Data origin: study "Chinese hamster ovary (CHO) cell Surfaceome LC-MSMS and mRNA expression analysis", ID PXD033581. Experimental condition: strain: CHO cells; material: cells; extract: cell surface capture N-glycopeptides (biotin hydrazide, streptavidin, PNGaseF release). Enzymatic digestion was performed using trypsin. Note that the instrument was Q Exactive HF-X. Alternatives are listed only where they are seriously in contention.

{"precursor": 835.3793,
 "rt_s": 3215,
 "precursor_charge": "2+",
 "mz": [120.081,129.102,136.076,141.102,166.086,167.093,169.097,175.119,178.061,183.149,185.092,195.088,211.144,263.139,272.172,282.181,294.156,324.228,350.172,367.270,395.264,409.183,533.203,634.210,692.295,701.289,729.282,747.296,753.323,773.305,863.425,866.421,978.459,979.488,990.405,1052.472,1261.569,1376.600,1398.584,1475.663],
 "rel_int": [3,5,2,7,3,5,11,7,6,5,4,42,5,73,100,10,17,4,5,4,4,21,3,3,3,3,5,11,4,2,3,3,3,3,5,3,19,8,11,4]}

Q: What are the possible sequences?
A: GHVDPAN(deam)DTFDIDPR, highly likely, 95%

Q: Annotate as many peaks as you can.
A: 272.172 y2; 195.088 b2; 409.183 b4; 1261.569 y11; 294.156 b3; 1398.584 b13; 169.097 PA internal; 1376.600 y12; 175.119 y1; 141.102 PA-CO internal; 167.093 a2; 1475.663 y13; 692.295 b7; 120.081 immonium F; 863.425 y7; 978.459 y8

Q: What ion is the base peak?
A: The ion observed at m/z 272.172 is y2. It represents the last 2 residues (PR), charge 1+.